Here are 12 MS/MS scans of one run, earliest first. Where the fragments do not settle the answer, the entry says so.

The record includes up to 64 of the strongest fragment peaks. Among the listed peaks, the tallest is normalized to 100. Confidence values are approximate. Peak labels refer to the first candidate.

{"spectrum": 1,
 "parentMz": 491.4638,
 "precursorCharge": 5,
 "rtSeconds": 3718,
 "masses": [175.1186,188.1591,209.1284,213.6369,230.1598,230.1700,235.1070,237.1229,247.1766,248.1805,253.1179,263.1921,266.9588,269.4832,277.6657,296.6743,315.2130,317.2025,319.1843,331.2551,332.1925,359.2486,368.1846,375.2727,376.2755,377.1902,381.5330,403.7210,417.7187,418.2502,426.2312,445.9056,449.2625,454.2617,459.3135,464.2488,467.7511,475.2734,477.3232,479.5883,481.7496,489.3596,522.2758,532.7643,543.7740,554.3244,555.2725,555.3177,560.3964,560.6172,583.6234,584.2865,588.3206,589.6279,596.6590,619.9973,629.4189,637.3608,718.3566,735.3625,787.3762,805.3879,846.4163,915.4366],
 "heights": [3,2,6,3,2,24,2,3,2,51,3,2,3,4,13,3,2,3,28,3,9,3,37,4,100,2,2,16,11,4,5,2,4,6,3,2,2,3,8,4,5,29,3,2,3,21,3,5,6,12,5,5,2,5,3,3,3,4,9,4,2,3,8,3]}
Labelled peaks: -
Match: none found

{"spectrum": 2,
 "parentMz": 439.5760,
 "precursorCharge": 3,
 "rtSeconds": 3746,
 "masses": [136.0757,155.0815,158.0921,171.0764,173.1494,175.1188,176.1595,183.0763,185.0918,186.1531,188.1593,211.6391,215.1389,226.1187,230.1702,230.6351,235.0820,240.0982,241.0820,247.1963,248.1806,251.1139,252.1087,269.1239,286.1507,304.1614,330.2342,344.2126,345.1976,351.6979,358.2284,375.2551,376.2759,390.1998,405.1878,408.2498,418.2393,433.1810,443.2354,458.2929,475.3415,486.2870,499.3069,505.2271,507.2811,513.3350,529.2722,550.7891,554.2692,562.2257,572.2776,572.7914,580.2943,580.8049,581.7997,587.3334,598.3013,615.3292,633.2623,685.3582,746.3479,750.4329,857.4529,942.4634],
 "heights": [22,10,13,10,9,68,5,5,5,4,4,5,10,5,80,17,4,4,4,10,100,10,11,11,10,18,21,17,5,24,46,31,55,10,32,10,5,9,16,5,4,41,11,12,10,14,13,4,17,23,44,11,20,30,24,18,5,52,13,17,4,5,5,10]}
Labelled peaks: 175.1188 [y1], 304.1614 [y2], 230.6351 [y3(2+)], 351.6979 [y5(2+)], 358.2284 [b1], 486.2870 [b2], 615.3292 [b3], 857.4529 [b5], 507.2811 [b6(2+)], 158.0921 [y1-NH3], 286.1507 [y2-H2O], 443.2354 [y3-NH3], 572.2776 [y4-NH3], 685.3582 [y5-NH3], 942.4634 [y7-NH3], 598.3013 [b3-NH3], 330.2342 [a1], 458.2929 [a2], 587.3334 [a3], 230.1702 [whole tag]
Match: (tmt)-QQEIERER (90%)
Matched intensity: 45%
Taxon: Homo sapiens
Order not fixed by the main ion series: I4-E5

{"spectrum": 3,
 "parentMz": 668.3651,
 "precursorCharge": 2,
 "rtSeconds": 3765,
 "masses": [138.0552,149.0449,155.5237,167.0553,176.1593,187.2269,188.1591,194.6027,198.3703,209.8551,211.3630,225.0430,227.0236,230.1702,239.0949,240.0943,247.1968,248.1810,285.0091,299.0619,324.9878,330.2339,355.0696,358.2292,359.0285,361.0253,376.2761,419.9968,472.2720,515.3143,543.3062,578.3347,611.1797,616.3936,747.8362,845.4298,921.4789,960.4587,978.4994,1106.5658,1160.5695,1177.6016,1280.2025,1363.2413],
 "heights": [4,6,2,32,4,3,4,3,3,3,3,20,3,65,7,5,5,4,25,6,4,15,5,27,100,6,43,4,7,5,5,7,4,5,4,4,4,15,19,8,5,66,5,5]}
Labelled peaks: 376.2761 [y1], 578.3347 [y3], 921.4789 [y7], 978.4994 [y8], 358.2292 [b1], 472.2720 [b3], 543.3062 [b4], 845.4298 [b7], 960.4587 [b8], 330.2339 [a1], 515.3143 [a4], 230.1702 [whole tag]
Match: (tmt)-QGGASQSDK(tmt) (90%)
Matched intensity: 37%
Taxon: Homo sapiens
Order not fixed by the main ion series: S5-Q6

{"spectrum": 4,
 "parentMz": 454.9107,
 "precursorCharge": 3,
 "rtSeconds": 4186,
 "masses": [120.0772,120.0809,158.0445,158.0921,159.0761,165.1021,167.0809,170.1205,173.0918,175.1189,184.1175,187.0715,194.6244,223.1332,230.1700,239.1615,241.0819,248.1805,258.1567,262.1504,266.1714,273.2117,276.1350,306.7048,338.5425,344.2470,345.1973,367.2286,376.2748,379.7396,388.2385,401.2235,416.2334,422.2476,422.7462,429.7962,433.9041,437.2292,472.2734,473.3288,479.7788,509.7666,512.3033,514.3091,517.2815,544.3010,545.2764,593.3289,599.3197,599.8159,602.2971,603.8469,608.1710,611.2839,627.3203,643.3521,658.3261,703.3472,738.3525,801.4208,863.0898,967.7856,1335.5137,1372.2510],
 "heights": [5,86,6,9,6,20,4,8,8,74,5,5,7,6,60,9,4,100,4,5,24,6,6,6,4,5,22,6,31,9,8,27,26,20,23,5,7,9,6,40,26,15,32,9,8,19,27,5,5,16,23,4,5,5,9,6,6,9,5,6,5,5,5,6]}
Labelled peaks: 175.1189 [y1], 266.1714 [y4(2+)], 509.7666 [y9(2+)], 345.1973 [b1], 416.2334 [b2], 545.2764 [b3], 602.2971 [b4], 703.3472 [b5], 158.0921 [y1-NH3], 401.2235 [y3-NH3], 514.3091 [y4-NH3], 643.3521 [y5-NH3], 801.4208 [y7-NH3], 388.2385 [a2], 517.2815 [a3], 230.1700 [whole tag]
Match: (tmt)-DAEGTELSRR (95%)
Matched intensity: 36%
Taxon: Homo sapiens
Order not fixed by the main ion series: L7-R9

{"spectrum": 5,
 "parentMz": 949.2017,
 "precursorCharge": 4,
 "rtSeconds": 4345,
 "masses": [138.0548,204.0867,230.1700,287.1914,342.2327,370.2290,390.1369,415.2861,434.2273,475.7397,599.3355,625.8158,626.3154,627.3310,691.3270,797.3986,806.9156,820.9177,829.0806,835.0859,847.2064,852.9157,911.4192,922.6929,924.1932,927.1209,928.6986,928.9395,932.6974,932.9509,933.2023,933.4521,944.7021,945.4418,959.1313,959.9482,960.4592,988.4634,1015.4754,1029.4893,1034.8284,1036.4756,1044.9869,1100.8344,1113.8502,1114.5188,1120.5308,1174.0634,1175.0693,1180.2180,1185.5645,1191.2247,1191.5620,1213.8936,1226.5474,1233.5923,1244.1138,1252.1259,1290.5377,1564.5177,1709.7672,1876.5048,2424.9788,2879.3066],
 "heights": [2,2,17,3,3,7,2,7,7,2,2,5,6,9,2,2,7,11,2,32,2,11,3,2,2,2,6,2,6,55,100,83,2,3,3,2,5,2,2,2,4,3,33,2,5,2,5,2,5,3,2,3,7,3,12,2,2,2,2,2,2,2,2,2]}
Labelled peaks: -
Match: unassigned

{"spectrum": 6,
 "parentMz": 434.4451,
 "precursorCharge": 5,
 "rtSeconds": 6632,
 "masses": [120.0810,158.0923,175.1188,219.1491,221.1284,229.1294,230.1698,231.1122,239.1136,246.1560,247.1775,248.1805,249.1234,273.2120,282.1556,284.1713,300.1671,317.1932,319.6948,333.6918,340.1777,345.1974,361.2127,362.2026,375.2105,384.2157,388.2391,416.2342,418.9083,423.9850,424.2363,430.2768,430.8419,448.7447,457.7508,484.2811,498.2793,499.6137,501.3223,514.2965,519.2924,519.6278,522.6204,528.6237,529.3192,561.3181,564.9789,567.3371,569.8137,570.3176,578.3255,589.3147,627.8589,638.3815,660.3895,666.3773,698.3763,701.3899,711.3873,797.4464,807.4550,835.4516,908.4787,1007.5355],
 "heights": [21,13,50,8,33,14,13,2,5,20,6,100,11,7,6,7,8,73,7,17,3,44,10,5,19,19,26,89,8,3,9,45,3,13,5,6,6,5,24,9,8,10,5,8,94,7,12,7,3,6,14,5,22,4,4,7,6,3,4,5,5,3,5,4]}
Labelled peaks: -
Match: no confident match

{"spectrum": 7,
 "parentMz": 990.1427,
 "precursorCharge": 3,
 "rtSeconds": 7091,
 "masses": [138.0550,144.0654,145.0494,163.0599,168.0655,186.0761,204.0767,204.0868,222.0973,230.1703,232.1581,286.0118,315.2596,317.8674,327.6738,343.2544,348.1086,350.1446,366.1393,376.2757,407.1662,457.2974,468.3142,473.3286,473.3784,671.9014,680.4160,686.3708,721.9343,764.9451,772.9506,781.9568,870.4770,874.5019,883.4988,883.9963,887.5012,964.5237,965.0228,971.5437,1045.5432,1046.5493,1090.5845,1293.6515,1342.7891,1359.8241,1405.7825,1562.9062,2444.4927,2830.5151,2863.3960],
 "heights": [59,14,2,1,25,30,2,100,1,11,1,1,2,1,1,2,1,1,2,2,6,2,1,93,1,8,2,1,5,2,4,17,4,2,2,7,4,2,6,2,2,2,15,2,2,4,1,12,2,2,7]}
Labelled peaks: -
Match: none found

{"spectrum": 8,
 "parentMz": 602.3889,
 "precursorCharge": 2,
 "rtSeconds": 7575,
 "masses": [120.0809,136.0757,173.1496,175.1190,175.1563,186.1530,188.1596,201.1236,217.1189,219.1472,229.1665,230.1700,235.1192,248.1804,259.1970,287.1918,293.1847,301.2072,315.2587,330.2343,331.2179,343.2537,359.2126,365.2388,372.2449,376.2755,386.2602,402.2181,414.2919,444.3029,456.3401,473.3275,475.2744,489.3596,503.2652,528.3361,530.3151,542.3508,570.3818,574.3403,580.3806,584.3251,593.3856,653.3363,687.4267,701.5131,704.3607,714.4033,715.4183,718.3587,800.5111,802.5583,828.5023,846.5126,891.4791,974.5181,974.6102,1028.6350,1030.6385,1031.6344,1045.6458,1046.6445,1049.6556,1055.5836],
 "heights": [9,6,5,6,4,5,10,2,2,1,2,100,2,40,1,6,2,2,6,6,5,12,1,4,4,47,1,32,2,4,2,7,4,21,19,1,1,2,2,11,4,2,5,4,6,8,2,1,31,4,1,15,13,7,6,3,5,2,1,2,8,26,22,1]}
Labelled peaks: 376.2755 [y1], 489.3596 [y2], 701.5131 [y4], 802.5583 [y5], 287.1918 [b1], 402.2181 [b2], 503.2652 [b3], 715.4183 [b5], 828.5023 [b6], 584.3251 [b4-H2O], 259.1970 [a1], 475.2744 [a3], 687.4267 [a5], 800.5111 [a6], 593.3856 [precursor-H2O(2+)], 230.1700 [whole tag]
Match: (tmt)-GDTVLLK(tmt) (35%)

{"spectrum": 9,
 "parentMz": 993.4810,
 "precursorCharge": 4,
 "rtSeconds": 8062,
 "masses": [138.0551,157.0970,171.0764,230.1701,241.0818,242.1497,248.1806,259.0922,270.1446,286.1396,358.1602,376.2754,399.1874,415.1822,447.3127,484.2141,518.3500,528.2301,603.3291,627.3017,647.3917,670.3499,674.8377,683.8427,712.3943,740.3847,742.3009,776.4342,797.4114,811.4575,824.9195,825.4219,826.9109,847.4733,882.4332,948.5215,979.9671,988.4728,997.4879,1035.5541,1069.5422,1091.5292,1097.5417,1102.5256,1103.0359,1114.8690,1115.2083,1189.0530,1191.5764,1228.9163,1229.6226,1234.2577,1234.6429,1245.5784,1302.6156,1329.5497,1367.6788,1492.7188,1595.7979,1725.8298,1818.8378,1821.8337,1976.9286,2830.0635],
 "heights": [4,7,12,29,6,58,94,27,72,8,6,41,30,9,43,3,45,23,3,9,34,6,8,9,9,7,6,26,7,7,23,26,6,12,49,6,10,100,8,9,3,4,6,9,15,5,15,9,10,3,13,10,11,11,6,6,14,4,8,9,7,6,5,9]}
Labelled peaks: -
Match: no reliable match

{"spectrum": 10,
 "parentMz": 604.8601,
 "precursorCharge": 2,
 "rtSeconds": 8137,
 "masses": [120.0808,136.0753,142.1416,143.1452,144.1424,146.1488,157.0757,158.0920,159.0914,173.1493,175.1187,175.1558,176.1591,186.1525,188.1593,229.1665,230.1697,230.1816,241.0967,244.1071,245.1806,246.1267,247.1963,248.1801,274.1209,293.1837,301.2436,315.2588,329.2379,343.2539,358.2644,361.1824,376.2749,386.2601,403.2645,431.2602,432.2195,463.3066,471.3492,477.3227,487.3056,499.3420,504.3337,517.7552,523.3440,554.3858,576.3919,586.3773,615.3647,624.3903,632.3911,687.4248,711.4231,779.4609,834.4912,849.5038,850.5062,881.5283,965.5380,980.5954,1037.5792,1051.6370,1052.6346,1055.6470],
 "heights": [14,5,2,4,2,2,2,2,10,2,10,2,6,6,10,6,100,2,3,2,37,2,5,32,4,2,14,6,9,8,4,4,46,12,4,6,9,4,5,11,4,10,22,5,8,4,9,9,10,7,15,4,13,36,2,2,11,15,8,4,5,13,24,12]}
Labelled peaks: -
Match: no peptide assigned
A peptide near this m/z would explain some peaks: (tmt)-VGLSTFK(tmt), charge 2, m/z 605.38; its peaks: 376.2749 [y1], 386.2601 [b2], 499.3420 [b3], 523.3440 [y2], 586.3773 [b4], 624.3903 [y3], 687.4248 [b5], 711.4231 [y4], 834.4912 [b6], 881.5283 [y6]

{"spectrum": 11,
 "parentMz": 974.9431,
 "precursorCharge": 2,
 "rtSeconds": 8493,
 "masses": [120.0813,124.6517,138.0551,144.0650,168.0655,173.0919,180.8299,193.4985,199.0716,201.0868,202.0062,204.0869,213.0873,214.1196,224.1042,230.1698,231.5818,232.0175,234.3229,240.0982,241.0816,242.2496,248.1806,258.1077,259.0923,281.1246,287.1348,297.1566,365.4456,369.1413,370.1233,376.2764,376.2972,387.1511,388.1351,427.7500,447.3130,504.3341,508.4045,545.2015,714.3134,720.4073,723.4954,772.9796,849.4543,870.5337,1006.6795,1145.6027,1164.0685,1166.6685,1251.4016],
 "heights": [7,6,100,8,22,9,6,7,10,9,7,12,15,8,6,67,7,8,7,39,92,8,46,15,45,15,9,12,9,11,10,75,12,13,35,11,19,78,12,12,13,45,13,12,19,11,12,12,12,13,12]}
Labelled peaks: -
Match: no peptide assigned

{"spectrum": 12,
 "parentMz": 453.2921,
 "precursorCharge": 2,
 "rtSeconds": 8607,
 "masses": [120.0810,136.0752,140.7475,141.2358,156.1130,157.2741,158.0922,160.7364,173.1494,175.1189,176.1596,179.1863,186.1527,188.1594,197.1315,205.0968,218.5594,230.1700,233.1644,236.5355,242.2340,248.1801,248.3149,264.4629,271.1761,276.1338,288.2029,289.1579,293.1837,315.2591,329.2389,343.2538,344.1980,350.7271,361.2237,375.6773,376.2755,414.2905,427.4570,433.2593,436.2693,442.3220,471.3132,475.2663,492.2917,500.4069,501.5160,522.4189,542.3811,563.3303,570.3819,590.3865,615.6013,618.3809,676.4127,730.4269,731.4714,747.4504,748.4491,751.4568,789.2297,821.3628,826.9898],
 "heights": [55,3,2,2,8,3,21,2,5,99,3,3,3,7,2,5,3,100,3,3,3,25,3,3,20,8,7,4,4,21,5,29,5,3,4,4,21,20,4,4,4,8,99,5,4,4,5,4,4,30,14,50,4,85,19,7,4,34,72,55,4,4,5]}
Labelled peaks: -
Match: no confident match

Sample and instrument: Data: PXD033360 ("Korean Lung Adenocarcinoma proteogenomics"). Derived from Homo sapiens. Sample conditions: material: lung tissue; clinical group: never-smoker lung adenocarcinoma without EGFR or ALK alteration; extract: tryptic peptides, high-pH reversed-phase fraction, global proteome; fraction: 2. Cleaved with trypsin. The measurements used Q Exactive as the mass spectrometer and HCD for fragmentation.